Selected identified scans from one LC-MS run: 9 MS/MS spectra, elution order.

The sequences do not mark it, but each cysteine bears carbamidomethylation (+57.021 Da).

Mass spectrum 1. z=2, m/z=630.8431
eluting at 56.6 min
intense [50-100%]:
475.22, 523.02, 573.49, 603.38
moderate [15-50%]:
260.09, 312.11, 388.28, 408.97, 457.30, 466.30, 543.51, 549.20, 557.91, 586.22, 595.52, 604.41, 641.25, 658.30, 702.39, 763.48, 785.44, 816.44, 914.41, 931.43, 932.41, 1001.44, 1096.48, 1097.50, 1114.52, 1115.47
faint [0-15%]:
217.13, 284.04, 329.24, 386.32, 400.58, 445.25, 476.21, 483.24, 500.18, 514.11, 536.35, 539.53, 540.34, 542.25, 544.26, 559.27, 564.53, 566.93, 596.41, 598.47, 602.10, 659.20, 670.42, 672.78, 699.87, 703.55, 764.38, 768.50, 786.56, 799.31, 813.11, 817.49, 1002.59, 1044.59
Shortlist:
1. DTIDNVKSKIQ (prob. 99%)
Mods: none
Monoisotopic mass: 1259.6721 Da
Error: -0.4 ppm
Peak identities: y2 = 260.09, y3 = 388.28, y4 = 475.22, y5 = 603.38, y6 = 702.39, y7 = 816.44, y8 = 931.43, y8(2+) = 466.30, y9 = 1044.59, y9(2+) = 523.02, y10(2+) = 573.49, b2 = 217.13, b4 = 445.25, b5 = 559.27, b6 = 658.30, b9 = 1001.44, b10 = 1114.52, b10(2+) = 557.91, y8-NH3 = 914.41, b3-H2O = 312.11, b5-NH3 = 542.25, b6-NH3 = 641.25, b10-H2O = 1096.48, b10-NH3 = 1097.50, y4 M+1 = 476.21, y5 M+1 = 604.41, b6 M+1 = 659.20, y6 M+1 = 703.55, y7 M+1 = 817.49, y8 M+1 = 932.41, b9 M+1 = 1002.59, b10 M+1 = 1115.47

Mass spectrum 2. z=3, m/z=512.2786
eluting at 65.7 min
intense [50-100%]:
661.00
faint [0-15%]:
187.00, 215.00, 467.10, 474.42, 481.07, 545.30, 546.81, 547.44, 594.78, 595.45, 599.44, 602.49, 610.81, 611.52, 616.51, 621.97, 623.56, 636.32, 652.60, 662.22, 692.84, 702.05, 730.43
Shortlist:
1. DVVEPSAKGAHLVVGG (prob. 90%)
Mods: none
Monoisotopic mass: 1533.8151 Da
Error: -0.7 ppm
Peak identities: y13(2+) = 611.52, y14(2+) = 661.00, b2 = 215.00, y13-H2O(2+) = 602.49, a2 = 187.00

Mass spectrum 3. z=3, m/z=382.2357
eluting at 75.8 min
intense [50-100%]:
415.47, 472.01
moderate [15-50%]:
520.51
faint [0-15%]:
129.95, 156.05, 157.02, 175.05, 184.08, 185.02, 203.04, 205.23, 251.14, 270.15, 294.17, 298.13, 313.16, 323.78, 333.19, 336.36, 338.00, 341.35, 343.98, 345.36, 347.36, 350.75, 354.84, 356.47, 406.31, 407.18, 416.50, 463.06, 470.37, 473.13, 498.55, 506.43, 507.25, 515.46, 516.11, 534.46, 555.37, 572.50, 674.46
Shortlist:
1. DSLSAVKKLAL (prob. 99%)
Mods: none
Monoisotopic mass: 1143.6863 Da
Error: -0.9 ppm
Peak identities: y10(2+) = 515.46, y10-H2O(2+) = 506.43, a2 = 175.05, y8(2+) or b8(2+) = 415.47, y9(2+) or b9(2+) = 472.01

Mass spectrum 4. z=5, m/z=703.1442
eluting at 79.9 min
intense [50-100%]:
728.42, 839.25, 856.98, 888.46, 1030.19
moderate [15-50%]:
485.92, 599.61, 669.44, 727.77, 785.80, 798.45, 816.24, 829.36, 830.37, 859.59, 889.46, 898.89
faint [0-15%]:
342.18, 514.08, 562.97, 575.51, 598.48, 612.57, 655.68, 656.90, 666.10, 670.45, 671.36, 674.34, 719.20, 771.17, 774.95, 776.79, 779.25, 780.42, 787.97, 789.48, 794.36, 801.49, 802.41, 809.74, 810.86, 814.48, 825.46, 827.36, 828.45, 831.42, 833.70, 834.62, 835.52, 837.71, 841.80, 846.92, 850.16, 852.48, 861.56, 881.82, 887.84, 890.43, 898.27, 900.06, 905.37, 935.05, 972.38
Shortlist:
1. DTVMRWVPKAEWGCPEDPSGRYQAGHVAALK (prob. 90%)
Mods: only the fixed ones
Monoisotopic mass: 3510.6925 Da
Error: -2.2 ppm
Peak identities: y15(2+) = 785.80, y16(2+) = 850.16, y17(3+) = 599.61, b6 = 789.48, b7 = 888.46, b13(2+) = 779.25, b7 M+1 = 889.46

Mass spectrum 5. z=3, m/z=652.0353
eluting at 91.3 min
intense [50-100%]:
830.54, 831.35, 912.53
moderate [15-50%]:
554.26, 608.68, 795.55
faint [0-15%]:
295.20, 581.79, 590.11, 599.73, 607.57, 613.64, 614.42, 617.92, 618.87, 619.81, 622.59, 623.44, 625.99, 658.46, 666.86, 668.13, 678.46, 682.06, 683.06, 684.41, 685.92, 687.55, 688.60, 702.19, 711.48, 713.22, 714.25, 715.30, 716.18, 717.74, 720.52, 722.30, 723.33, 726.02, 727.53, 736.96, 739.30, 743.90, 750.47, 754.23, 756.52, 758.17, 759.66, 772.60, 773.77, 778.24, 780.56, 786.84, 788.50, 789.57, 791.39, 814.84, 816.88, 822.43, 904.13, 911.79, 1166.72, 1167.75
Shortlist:
1. DRKFIQPYIRLSAAYL (prob. 90%)
Mods: none
Monoisotopic mass: 1953.0836 Da
Error: +0.2 ppm
Peak identities: y2 = 295.20, y10 = 1166.72, b6 = 788.50, b12(2+) = 759.66, b14(2+) = 830.54, b14(3+) = 554.26, b15(3+) = 608.68, b15(2+) or y15-NH3(2+) = 911.79

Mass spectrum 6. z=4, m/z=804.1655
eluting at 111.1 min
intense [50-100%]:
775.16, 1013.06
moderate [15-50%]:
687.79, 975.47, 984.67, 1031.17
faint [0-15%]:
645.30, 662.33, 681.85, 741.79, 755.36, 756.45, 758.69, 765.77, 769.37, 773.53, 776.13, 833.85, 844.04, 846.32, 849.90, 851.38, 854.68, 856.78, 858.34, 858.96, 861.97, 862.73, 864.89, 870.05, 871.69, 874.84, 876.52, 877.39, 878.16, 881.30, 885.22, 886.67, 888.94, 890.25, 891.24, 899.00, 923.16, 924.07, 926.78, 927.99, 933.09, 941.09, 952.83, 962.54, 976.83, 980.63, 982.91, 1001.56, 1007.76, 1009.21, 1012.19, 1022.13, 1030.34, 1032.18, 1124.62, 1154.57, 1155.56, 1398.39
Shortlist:
1. DRVTVAIVNGEPWDLTRPLEASCTLKLC (prob. 90%)
Mods: only the fixed ones
Monoisotopic mass: 3212.6322 Da
Error: +0.2 ppm
Peak identities: y7 = 881.30, y13(2+) = 775.16, y15(2+) = 888.94, y17(2+) = 1030.34, y17(3+) = 687.79, b7 = 755.36, b11 = 1154.57, b16-H2O(2+) = 874.84, b7 M+1 = 756.45

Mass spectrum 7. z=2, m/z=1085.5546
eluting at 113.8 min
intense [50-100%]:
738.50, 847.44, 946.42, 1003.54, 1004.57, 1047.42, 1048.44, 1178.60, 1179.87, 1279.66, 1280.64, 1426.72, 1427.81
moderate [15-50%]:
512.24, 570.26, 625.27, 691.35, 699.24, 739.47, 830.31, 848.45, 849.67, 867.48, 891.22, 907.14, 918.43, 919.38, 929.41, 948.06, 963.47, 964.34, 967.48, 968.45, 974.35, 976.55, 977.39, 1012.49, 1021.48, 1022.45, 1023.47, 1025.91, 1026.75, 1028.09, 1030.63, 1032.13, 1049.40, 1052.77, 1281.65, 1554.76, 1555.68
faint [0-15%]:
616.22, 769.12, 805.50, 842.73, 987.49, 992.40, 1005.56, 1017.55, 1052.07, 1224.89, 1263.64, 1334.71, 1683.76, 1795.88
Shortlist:
1. DELEEQFTIPTELLHRVT (prob. 99%)
Mods: none
Monoisotopic mass: 2169.0954 Da
Error: -0.3 ppm
Peak identities: y4 = 512.24, y5 = 625.27, y6 = 738.50, y7 = 867.48, y8 = 968.45, y10 = 1178.60, y11 = 1279.66, y12 = 1426.72, y13 = 1554.76, y14 = 1683.76, y15(2+) = 907.14, y16(2+) = 963.47, y17(2+) = 1028.09, b5 = 616.22, b7 = 891.22, b8 = 992.40, b16(2+) = 976.55, b17(2+) = 1025.91, b8-H2O = 974.35, b15 or y15-NH3 = 1795.88, y6 M+1 = 739.47, y11 M+1 = 1280.64, y12 M+1 = 1427.81, y13 M+1 = 1555.68

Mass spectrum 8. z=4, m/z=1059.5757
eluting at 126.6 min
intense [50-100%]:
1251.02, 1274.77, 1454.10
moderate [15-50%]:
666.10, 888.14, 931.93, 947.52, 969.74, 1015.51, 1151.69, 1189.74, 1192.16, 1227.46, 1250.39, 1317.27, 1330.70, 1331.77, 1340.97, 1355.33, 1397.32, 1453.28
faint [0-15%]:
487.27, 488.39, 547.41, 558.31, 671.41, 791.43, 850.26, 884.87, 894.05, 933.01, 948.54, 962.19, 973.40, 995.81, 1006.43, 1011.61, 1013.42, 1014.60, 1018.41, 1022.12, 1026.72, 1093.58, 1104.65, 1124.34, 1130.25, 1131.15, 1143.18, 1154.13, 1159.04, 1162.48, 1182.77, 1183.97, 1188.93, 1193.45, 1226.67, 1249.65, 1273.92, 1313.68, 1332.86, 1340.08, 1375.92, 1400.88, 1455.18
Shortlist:
1. VEAEQVHQSLRSLVLSYAHFSPSILIPASQYLLAAQLR (prob. 90%)
Mods: none
Monoisotopic mass: 4234.2903 Da
Error: -3.9 ppm
Peak identities: y4 = 487.27, y5 = 558.31, y6 = 671.41, y8 = 947.52, y10 = 1162.48, y12 = 1330.70, y12(2+) = 666.10, y23(2+) = 1273.92, y33(3+) = 1227.46, b18(2+) = 1006.43, b25(3+) = 931.93, b26(2+) = 1453.28, b31(3+) = 1151.69, b33(3+) = 1226.67, b34(3+) = 1250.39, y12-NH3 = 1313.68, b21-H2O(2+) = 1182.77, a10 = 1093.58, a11 = 1249.65, y8 M+1 = 948.54, y12 M+1 = 1331.77

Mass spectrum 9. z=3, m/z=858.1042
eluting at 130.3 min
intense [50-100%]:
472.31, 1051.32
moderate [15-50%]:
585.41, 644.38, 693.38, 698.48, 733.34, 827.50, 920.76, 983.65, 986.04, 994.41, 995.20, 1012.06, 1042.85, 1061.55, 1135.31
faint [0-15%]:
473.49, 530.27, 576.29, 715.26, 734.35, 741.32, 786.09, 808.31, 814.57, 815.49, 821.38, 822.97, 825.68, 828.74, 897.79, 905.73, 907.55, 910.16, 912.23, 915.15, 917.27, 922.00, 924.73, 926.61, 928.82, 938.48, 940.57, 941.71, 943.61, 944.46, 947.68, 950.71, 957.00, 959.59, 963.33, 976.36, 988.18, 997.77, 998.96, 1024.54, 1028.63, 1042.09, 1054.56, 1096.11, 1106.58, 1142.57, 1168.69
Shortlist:
1. DLCQSEPIYANLNGGLELLPDLK (prob. 99%)
Mods: only the fixed ones
Monoisotopic mass: 2571.2891 Da
Error: +0.7 ppm
Peak identities: y4 = 472.31, y5 = 585.41, y6 = 698.48, y7 = 827.50, y8 = 940.57, y10 = 1054.56, y11 = 1168.69, y15(2+) = 815.49, y17(2+) = 920.76, y19(2+) = 1028.63, b6 = 733.34, b9 = 1106.58, b18(2+) = 994.41, b19(2+) = 1051.32, b6-H2O = 715.26, y4 M+1 = 473.49, b6 M+1 = 734.35, y8 M+1 = 941.71

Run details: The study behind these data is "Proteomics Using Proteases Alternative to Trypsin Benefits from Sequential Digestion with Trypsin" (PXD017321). Source organism: Schizosaccharomyces pombe OY26. Sample details: strain: oy26; material: whole cell lysate; extract: in-gel digest with AspN. The sample was digested using Asp-N. Peptides were fragmented with CID and the spectra were recorded on LTQ Orbitrap Elite. MS2 resolution: low (0.5 m/z tolerance).